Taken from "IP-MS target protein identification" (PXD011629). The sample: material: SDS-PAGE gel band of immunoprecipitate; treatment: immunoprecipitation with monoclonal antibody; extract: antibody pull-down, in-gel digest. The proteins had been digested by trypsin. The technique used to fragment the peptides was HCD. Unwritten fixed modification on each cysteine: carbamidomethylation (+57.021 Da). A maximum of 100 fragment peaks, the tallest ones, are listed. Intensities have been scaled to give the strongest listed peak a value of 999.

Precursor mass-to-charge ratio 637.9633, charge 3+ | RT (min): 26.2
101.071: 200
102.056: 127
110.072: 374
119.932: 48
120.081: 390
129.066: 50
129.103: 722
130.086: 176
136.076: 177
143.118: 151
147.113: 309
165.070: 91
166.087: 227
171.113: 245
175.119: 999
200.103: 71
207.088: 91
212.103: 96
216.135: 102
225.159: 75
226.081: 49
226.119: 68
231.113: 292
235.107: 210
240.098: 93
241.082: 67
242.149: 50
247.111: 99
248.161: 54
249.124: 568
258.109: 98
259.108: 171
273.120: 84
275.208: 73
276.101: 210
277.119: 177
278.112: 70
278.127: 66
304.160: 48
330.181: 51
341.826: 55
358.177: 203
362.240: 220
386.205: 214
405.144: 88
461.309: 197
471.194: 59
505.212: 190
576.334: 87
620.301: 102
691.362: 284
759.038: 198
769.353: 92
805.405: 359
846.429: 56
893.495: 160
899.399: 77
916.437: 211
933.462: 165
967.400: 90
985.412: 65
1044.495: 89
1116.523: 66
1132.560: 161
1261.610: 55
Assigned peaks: 101.071 (imm. Q); 102.056 (a1); 120.081 (imm. F); 129.103 (y1-18); 130.086 (y1-17); 147.113 (y1); 249.124 (a2); 259.108 (b2-18); 275.208 (y2); 277.119 (b2); 358.177 (b3-18); 362.240 (y3); 405.144 (M[Oxidation]QE internal); 461.309 (y4); 505.212 (b4-18); 576.334 (y5); 691.362 (y6); 805.405 (y7); 916.437 (y8-17); 933.462 (y8); 1044.495 (y9-17); 1132.560 (y10); 1261.610 (y11)
Candidate: EFVM[Oxidation]QEAQQNDDVSKK
Conf.: 0.99
Modifications: oxidation on M4
Elemental formula: C79H126N22O31S
Calculated monoisotopic mass: 1910.8680 Da
Bonds covered: 11 of 15
Protein's organism: Homo sapiens
Precursor neutral mass: 1910.868 Da
Stretches of unproven order: E1-F2, V3-Q5, A7-Q8